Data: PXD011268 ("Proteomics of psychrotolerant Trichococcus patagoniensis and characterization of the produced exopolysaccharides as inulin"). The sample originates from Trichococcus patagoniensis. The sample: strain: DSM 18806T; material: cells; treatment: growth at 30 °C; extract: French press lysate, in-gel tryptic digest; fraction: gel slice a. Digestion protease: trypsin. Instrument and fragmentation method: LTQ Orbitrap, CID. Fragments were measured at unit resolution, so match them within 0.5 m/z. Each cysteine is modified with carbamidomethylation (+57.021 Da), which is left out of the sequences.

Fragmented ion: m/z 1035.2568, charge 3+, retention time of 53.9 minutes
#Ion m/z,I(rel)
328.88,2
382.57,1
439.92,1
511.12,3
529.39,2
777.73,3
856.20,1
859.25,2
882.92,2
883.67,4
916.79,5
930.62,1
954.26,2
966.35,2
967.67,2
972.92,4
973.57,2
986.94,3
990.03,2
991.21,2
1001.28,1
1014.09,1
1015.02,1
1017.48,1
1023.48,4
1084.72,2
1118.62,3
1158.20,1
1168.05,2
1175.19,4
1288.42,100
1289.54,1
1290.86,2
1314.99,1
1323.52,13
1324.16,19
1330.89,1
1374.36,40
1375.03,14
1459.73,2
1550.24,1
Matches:
- DAGLTAPEIDEIILVGGSTRIPAVIEAVRK - highly likely
Modifications: none
Chemical formula: C137H235N37O44
Calculated mass: 3102.7289 Da
Explained intensity: 72%
Protein match: Chaperone protein DnaK (dnaK, A0A2T5ILN3)
Protein positions: 297-326
Observed mass: 3102.749 Da
Order taken from the database: D1-A2, G3-L4, P7-E8, D10-I13, L14-V15, G16-K30
Annotation:
mz,ion
777.73,y15++
883.67,y17++
1118.62,y21++
1175.19,y22++
1288.42,y24++
859.25,y24+++
1324.16,y25++
882.92,y25+++
1374.36,y26++
916.79,y26+++
1459.73,y28++
511.12,b6-H2O+